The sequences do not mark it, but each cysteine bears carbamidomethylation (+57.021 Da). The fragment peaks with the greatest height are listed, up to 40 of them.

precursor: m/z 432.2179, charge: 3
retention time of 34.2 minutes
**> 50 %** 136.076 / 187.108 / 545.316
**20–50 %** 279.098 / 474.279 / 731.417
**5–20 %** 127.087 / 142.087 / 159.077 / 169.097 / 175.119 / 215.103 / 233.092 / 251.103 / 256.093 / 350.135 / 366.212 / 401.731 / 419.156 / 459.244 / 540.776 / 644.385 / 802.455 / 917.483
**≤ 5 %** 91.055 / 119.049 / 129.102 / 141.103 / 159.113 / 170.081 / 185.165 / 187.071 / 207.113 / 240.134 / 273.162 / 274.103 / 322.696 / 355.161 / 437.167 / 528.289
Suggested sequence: DVYDASVAGNKR (secure, 99%)
Modifications: none
Elemental formula: C54H87N17O20
Error: +0.4 ppm
Cleavages seen: 8 of 11
Source protein: Acetate kinase (ackA, D8DU70)
Organism: Segatella baroniae
Order not fixed by the main ion series: D1-V2, G9-K11
Peak annotations: [(136.076, "immonium Y"), (159.077, "int(AS)"), (175.119, "y1"), (187.071, "int(DA)"), (187.108, "a2"), (215.103, "b2"), (251.103, "int(YD-28)"), (256.093, "int(DAS-18)"), (273.162, "y5^2+"), (274.103, "int(DAS)"), (279.098, "int(YD)"), (322.696, "y6^2+"), (350.135, "int(YDA)"), (366.212, "y7^2+"), (401.731, "y8^2+"), (437.167, "int(YDAS)"), (459.244, "y9^2+"), (474.279, "y4"), (528.289, "y5-17"), (540.776, "y10^2+"), (545.316, "y5"), (644.385, "y6"), (731.417, "y7"), (802.455, "y8"), (917.483, "y9")]

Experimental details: Origin (species): Segatella baroniae B14. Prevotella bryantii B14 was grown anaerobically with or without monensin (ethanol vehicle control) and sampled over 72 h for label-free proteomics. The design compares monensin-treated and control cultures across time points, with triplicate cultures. Protein extraction, SDS-PAGE, in-gel tryptic digest, STAGE tips; nano-LC (C18, 110 min gradient) on Q Exactive HF-X, label-free quantification with MaxQuant. The sample: strain: B14; material: cells; medium: M2-B. The proteins underwent trypsin digestion. The peptide ions were fragmented by HCD.